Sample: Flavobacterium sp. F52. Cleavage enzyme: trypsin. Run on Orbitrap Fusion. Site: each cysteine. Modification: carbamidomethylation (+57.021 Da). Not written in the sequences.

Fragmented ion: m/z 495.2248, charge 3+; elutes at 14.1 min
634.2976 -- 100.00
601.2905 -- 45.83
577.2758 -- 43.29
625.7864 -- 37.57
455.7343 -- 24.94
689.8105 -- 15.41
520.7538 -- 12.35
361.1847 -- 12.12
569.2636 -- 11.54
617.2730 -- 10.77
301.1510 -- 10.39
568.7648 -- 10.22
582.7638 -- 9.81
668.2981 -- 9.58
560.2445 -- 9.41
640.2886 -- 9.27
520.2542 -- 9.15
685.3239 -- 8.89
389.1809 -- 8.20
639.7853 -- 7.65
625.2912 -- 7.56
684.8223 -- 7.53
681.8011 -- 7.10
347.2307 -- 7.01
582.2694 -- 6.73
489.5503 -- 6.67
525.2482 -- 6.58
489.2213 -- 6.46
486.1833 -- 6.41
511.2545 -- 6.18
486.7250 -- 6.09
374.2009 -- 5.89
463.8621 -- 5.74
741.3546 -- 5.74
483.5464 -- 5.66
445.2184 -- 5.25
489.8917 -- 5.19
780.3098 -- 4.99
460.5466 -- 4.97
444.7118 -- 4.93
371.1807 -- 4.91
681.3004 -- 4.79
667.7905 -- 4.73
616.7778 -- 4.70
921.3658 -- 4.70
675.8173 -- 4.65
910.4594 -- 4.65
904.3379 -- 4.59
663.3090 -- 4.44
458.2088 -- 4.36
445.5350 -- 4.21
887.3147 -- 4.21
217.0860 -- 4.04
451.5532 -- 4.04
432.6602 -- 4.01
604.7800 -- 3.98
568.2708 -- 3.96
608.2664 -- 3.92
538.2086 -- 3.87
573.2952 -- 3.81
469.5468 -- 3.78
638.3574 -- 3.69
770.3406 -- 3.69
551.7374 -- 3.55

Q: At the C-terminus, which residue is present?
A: Lysine [K].

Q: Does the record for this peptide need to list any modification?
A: No, there is none to report.

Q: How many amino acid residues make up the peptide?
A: Peptide length = 12 residues.

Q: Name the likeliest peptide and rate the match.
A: DTNNEYREDSLK, 0.99

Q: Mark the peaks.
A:
  347.2307 y3
  374.2009 y6²⁺
  910.4594 y7
  455.7343 y7²⁺
  520.2542 y8²⁺
  577.2758 y9²⁺
  634.2976 y10²⁺
  684.8223 y11²⁺
  511.2545 y8-H2O²⁺
  568.2708 y9-H2O²⁺
  568.7648 y9-NH3²⁺
  625.2912 y10-H2O²⁺
  625.7864 y10-NH3²⁺
  675.8173 y11-H2O²⁺
  489.2213 p-H2O³⁺
  489.5503 p-NH3³⁺
  569.2636 y9-NH3²⁺ iso1
  685.3239 y11²⁺ iso1